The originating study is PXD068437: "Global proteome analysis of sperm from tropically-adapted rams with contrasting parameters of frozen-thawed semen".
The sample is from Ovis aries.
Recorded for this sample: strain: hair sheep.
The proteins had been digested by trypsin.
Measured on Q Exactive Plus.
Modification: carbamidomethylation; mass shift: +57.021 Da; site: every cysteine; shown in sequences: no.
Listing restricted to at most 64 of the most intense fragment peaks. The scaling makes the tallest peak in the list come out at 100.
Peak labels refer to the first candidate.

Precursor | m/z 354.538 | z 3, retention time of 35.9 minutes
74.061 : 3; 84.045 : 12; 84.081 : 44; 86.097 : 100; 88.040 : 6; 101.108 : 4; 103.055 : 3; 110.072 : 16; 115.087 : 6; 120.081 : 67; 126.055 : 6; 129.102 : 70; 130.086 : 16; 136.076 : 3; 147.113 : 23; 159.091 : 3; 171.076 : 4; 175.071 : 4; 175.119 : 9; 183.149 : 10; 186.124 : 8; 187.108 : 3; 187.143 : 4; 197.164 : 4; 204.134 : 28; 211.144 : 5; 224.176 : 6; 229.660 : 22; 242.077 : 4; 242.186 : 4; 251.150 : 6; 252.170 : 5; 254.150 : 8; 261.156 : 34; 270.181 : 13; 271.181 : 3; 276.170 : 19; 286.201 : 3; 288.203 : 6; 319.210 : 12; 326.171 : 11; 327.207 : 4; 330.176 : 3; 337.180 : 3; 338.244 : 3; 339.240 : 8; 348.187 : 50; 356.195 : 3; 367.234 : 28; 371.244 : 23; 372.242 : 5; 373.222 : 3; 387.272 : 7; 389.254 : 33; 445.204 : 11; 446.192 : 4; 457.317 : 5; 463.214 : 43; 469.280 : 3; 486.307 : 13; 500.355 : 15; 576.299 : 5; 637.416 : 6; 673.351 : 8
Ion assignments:
- 147.113: y1+
- 74.061: y1++
- 204.134: y2+
- 261.156: y3+
- 348.187: y4+
- 463.214: y5+
- 576.299: y6+
- 673.351: y7+
- 337.180: y7++
- 276.170: b2+
- 389.254: b3+
- 486.307: b4+
- 129.102: y1-H2O+
- 130.086: y1-NH3+
- 187.108: y2-NH3+
- 330.176: y4-H2O+
- 445.204: y5-H2O+
- 446.192: y5-NH3+
- 371.244: b3-H2O+
- 186.124: b3-H2O++
- 469.280: b4-NH3+
- 183.149: internal LP-CO
- 211.144: internal LP
- 242.186: internal KL
- 326.171: internal PLD
- 339.240: internal KLP
- 84.081: imm. K-NH3
- 86.097: imm. L/I
- 88.040: imm. D
- 101.108: imm. K
- 120.081: imm. F
Peptide: FKLPLDSGGK
Certainty: 0.99
Mods: none; Chemical formula: C49H80N12O14; Calculated monoisotopic mass: 1060.5917 Da; Bonds covered: 8 of 9; Precursor neutral mass: 1060.592 Da